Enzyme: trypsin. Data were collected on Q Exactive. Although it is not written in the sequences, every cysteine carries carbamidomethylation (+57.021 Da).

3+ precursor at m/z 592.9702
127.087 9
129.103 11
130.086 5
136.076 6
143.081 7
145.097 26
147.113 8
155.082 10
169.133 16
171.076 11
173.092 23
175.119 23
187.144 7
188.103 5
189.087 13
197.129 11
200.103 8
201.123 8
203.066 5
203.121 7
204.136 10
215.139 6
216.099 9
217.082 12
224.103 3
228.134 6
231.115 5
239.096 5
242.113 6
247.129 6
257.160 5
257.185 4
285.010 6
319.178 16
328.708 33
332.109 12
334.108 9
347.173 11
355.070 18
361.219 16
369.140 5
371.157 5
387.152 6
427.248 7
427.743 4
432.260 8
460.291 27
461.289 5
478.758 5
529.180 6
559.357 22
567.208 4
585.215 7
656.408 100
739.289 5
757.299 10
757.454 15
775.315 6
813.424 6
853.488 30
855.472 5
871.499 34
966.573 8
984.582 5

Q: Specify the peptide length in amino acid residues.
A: It has 17 residues.

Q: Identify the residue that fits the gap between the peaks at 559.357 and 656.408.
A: The spacing of 97.051 matches proline (P), whose residue mass is 97.053.

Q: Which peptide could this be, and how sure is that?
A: ATSEDSTTINTPVVSVR - 99%

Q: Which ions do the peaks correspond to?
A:
m/z 175.119: y1
m/z 361.219: y3
m/z 460.291: y4
m/z 559.357: y5
m/z 656.408: y6
m/z 328.708: y6^2
m/z 757.454: y7
m/z 871.499: y8
m/z 984.582: y9
m/z 173.092: b2
m/z 257.160: y2-17
m/z 853.488: y8-18
m/z 427.248: y8-18^2
m/z 427.743: y8-17^2
m/z 966.573: y9-18
m/z 155.082: b2-18
m/z 242.113: b3-18
m/z 371.157: b4-18
m/z 775.315: b8-18
m/z 145.097: a2
m/z 169.133: PV-28 internal
m/z 171.076: TS-18 internal
m/z 187.144: TI-28 internal
m/z 188.103: NT-28 internal
m/z 189.087: TS internal
m/z 197.129: PV internal
m/z 203.066: DS internal
m/z 215.139: TI internal
m/z 216.099: NT internal
m/z 217.082: SE internal
m/z 228.134: IN internal
m/z 332.109: SED internal

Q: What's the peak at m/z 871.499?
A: Peak m/z 871.499 -> y8: the last 8 residues (NTPVVSVR), charge 1+.

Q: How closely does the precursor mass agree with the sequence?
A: A theoretical m/z of 592.9707 puts the error at -0.8 ppm.